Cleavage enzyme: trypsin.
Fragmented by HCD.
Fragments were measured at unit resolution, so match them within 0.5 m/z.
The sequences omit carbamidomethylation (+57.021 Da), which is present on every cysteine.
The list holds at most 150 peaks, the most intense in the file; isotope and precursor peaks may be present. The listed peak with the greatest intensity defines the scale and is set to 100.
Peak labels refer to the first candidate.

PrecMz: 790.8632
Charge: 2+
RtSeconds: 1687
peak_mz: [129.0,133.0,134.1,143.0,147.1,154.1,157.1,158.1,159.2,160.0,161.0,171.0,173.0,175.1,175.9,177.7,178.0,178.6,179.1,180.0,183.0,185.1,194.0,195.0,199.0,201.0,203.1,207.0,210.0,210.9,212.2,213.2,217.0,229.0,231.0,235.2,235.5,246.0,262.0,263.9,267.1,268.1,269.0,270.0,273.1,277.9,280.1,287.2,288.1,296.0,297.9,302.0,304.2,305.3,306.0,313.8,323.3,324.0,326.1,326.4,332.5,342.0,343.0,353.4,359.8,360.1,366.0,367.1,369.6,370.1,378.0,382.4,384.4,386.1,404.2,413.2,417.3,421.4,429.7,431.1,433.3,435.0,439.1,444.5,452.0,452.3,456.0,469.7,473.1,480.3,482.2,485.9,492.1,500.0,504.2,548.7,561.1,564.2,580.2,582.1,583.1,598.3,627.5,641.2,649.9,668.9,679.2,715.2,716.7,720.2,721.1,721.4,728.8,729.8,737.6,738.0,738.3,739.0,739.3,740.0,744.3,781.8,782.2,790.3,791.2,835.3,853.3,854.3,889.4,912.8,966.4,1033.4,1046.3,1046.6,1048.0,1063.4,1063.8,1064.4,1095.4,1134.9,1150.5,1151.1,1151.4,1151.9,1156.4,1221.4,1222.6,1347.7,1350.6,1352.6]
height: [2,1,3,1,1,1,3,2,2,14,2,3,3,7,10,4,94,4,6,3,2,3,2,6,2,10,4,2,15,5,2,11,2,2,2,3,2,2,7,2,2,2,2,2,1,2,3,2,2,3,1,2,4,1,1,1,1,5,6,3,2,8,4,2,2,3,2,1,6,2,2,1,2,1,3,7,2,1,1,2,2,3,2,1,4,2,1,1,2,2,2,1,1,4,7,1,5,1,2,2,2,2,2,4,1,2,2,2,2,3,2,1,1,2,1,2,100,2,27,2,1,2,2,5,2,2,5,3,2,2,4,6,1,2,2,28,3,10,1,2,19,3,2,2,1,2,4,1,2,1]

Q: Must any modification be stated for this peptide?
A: None.

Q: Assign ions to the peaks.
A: y1-H2O 157.1; y1 175.1; a2 203.1; b2-H2O 213.2; y2-NH3 287.2; y2 304.2; b3-H2O 342.0; b3 360.1; b4-H2O 413.2; b4 431.1; y4 504.2; y6 738.3; y7 853.3; y7 M+1 854.3; y8 966.4; y9 1063.4; y10 1150.5; y12 1350.6

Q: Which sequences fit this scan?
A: ETEASPLDPHAEER
Confidence: 99%

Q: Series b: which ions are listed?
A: b3 and b4.

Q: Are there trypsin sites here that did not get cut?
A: It has none.

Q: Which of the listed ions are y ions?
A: y1, y2, y4, y6, y7, y8, y9, y10 and y12.